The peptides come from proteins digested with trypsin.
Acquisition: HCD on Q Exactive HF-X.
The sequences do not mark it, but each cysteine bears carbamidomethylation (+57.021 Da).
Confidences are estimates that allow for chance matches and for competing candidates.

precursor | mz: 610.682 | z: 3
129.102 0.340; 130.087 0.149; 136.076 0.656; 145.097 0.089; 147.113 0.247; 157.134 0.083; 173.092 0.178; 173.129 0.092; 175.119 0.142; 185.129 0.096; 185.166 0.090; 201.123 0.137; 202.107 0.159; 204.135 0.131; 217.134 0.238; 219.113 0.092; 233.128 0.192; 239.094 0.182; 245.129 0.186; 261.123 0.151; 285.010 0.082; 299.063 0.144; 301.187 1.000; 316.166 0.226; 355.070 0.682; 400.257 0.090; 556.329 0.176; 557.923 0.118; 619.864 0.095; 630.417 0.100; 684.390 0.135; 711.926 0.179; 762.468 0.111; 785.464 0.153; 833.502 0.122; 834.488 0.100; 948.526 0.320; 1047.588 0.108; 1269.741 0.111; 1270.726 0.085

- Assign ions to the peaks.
  147.11 (y1 +K) | 204.14 (y2 +G) | 301.19 (y3 +P) | 400.26 (y4 +V) | 684.39 (y6 +HF) | 619.86 (y11++) | 711.93 (y13++ +AL) | 785.46 (y14++ +F) | 556.33 (y15+++ +P) | 261.12 (b2 +YP) | 129.10 (y1-H2O) | 130.09 (y1-NH3) | 233.13 (a2) | 157.13 (AL-CO internal) | 185.13 (AL internal) | 217.13 (PF-CO internal) | 219.11 (FA internal) | 245.13 (PF internal) | 316.17 (PFA internal) | 136.08 (Y immonium)

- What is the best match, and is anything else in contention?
  YPFALVDKVLHFVPGK
Est. probability: 0.99
Other possibilities: none